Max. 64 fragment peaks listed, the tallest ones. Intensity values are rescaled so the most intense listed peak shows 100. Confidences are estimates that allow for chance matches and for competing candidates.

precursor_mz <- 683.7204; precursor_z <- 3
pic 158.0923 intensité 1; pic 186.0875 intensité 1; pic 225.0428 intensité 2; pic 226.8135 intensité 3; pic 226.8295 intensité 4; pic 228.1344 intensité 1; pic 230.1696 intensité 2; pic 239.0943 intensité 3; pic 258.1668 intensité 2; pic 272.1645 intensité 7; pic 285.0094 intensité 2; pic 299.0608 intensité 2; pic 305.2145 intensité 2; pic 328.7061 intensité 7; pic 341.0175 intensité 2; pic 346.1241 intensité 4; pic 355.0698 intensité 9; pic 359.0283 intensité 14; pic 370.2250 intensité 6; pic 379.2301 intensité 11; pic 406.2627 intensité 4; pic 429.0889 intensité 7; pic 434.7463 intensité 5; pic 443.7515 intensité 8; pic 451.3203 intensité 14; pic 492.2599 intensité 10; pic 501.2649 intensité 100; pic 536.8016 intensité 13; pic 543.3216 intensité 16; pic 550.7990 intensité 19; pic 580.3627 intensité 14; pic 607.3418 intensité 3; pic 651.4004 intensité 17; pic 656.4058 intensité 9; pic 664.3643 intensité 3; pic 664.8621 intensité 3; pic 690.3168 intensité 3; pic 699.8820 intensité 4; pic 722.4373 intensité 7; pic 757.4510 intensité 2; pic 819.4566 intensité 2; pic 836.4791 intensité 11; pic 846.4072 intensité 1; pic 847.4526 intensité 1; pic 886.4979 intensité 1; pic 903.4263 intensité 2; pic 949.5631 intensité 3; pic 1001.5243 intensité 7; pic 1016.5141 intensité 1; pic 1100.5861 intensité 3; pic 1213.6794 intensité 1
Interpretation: (tmtpro)-THLTEDVINAAEK(tmtpro)
Confidence: 99%
Precursor mass error: -0.3 ppm
Measured neutral mass: 2048.139 Da
Stretches of unproven order: none
Annotation:
pic 158.0923 intensité 1 [internal NA-CO]; pic 186.0875 intensité 1 [internal NA]; pic 225.0428 intensité 2 [?]; pic 226.8135 intensité 3 [?]; pic 226.8295 intensité 4 [?]; pic 228.1344 intensité 1 [internal IN]; pic 230.1696 intensité 2 [?]; pic 239.0943 intensité 3 [?]; pic 258.1668 intensité 2 [?]; pic 272.1645 intensité 7 [b2 2+]; pic 285.0094 intensité 2 [?]; pic 299.0608 intensité 2 [?]; pic 305.2145 intensité 2 [tag ion]; pic 328.7061 intensité 7 [b3 2+]; pic 341.0175 intensité 2 [?]; pic 346.1241 intensité 4 [internal TED]; pic 355.0698 intensité 9 [?]; pic 359.0283 intensité 14 [?]; pic 370.2250 intensité 6 [b4-H2O 2+]; pic 379.2301 intensité 11 [b4 2+]; pic 406.2627 intensité 4 [b1]; pic 429.0889 intensité 7 [?]; pic 434.7463 intensité 5 [b5-H2O 2+]; pic 443.7515 intensité 8 [b5 2+]; pic 451.3203 intensité 14 [y1]; pic 492.2599 intensité 10 [b6-H2O 2+]; pic 501.2649 intensité 100 [b6 2+]; pic 536.8016 intensité 13 [?]; pic 543.3216 intensité 16 [b2]; pic 550.7990 intensité 19 [b7 2+]; pic 580.3627 intensité 14 [y2]; pic 607.3418 intensité 3 [b8 2+]; pic 651.4004 intensité 17 [y3]; pic 656.4058 intensité 9 [b3]; pic 664.3643 intensité 3 [b9 2+]; pic 664.8621 intensité 3 [b9 2+ iso1]; pic 690.3168 intensité 3 [?]; pic 699.8820 intensité 4 [b10 2+]; pic 722.4373 intensité 7 [y4]; pic 757.4510 intensité 2 [b4]; pic 819.4566 intensité 2 [y5-NH3]; pic 836.4791 intensité 11 [y5]; pic 846.4072 intensité 1 [?]; pic 847.4526 intensité 1 [?]; pic 886.4979 intensité 1 [b5]; pic 903.4263 intensité 2 [?]; pic 949.5631 intensité 3 [y6]; pic 1001.5243 intensité 7 [b6]; pic 1016.5141 intensité 1 [?]; pic 1100.5861 intensité 3 [b7]; pic 1213.6794 intensité 1 [b8]

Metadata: The digest was prepared with trypsin. What were the spectra measured on? Orbitrap Fusion Lumos.